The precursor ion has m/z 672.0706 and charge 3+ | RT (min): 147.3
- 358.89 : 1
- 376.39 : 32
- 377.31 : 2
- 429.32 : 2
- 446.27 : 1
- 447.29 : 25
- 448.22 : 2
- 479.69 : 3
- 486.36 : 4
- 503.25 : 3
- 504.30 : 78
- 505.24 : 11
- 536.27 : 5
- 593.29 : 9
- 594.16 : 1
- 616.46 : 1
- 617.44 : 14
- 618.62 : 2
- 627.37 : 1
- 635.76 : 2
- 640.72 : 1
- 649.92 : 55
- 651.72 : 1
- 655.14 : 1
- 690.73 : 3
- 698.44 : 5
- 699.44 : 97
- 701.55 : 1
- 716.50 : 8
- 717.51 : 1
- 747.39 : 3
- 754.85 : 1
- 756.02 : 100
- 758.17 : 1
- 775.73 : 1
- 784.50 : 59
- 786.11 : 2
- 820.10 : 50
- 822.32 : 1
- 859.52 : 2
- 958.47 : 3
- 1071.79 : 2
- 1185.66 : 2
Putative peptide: [TMT6plex]-GLSNEEVLNIVLGAK[TMT6plex] (very strong)
Monoisotopic mass: 2013.1876 Da
Error: +1.2 ppm
Explained intensity: 94%
Cleavages seen: 8 of 14
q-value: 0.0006
Peak assignments:
756.02,b12^2+
699.44,b11^2+
504.30,y3
784.50,b13^2+
649.92,b10^2+
820.10,b14^2+
376.39,y1
447.29,y2
617.44,y4
505.24,y3 M+1
593.29,b9^2+
716.50,y5
536.27,b8^2+
486.36,y3-H2O
958.47,b7
479.69,b7^2+
618.62,y4 M+1
448.22,y2 M+1
1071.79,b8
429.32,y2-H2O
377.31,y1 M+1
1185.66,b9
717.51,y5 M+1

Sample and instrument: Sample: Paratrimastix pyriformis. Digestion of the proteins employed trypsin. Instrument: Orbitrap Fusion (fragmentation by CID). Fragment tolerance: 0.5 m/z.